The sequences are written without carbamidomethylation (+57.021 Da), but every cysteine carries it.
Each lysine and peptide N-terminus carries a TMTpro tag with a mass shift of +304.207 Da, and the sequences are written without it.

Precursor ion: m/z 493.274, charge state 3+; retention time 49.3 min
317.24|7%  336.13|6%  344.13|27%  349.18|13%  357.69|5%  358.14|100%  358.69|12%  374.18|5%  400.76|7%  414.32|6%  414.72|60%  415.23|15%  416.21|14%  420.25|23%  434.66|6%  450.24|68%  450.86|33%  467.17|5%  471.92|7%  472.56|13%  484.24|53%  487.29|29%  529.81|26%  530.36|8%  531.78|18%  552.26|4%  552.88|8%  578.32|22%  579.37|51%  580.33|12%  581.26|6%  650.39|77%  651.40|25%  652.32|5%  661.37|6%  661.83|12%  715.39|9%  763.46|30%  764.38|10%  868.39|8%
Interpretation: DGTHLAYVAAR
Assignment confidence: 99%
Next best: -
Mods: only the fixed ones
Chemical formula: C59[13C]7H105N17[15N]2O19
Bonds covered: 7 of 10
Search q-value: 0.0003
From protein: Uncharacterized protein (KY5_5700, A0A291QGN4)
Location: 320-330
Protein's organism: Streptomyces formicae
Precursor neutral mass: 1476.800 Da
Residues the ladder does not order: G2-T3, A9-R11
Explained peaks:
317.24|7%[y3]  336.13|6%[?]  344.13|27%[?]  349.18|13%[?]  357.69|5%[?]  358.14|100%[b4++]  358.69|12%[?]  374.18|5%[?]  400.76|7%[?]  414.32|6%[?]  414.72|60%[b5++]  415.23|15%[?]  416.21|14%[?]  420.25|23%[b1]  434.66|6%[?]  450.24|68%[b6++]  450.86|33%[y8++]  467.17|5%[?]  471.92|7%[?]  472.56|13%[?]  484.24|53%[?]  487.29|29%[prec-H2O+++]  529.81|26%[y10++]  530.36|8%[?]  531.78|18%[b7++]  552.26|4%[?]  552.88|8%[?]  578.32|22%[b3]  579.37|51%[y5]  580.33|12%[y5 isotope]  581.26|6%[?]  650.39|77%[y6]  651.40|25%[y6 isotope]  652.32|5%[?]  661.37|6%[?]  661.83|12%[?]  715.39|9%[b4]  763.46|30%[y7]  764.38|10%[y7 isotope]  868.39|8%[?]

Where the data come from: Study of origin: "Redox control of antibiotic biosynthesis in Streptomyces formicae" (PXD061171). Sample: Streptomyces formicae. Conditions of this sample: material: whole-cell biomass; medium: SFM agar; time: 5 days growth. Enzymatic digestion was performed using trypsin. The instrument in this experiment was Orbitrap Eclipse; ions were fragmented by CID. The fragment scans are low resolution (about ±0.5 m/z).